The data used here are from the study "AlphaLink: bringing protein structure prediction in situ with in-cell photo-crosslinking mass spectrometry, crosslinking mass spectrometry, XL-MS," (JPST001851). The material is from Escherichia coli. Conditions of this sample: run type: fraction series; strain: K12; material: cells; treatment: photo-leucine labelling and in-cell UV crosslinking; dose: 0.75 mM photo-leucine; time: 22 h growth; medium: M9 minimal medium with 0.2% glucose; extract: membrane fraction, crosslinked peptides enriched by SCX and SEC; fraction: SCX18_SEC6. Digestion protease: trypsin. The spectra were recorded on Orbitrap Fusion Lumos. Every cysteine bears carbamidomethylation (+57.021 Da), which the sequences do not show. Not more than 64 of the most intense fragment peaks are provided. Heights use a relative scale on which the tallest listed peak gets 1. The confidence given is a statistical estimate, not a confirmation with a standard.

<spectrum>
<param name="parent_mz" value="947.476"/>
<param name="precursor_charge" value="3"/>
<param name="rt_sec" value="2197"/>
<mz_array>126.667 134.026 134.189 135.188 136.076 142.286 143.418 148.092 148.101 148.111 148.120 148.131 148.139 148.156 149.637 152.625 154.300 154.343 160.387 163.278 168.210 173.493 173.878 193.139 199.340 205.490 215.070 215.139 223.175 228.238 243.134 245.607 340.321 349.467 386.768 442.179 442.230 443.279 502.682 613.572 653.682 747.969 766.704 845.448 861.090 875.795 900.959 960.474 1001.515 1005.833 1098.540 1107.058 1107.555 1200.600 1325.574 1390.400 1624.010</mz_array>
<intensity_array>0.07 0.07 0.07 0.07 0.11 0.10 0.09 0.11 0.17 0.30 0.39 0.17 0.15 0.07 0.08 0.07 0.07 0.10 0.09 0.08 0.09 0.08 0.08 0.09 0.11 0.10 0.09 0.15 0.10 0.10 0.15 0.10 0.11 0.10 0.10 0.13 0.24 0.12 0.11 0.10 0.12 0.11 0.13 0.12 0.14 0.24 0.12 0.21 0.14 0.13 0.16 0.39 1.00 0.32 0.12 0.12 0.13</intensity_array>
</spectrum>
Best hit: LEQAWPDSLADGQLIKDDEGRDQLK, probability 0.90
Mods: none
Formula: C122H194N34O44
Theoretical neutral mass: 2839.3988 Da
Explained intensity: 30%
Cleavages seen: 6 of 24
Source protein: Glucans biosynthesis glucosyltransferase H (mdoH, P62518)
Position in protein: 55-79
Protein's organism: Escherichia coli
Observed mass: 2839.406 Da
Stretches of unproven order: L1-E2, Q3-A4, P6-L9, A10-D17, E19-K25
Matched peaks:
a2 215.139
b2 243.134
b4 442.230
y7 845.448
y16(2+) 900.959
y8 960.474
y20-NH3(2+) 1098.540
y20(2+) 1107.058
y20(2+) iso1 1107.555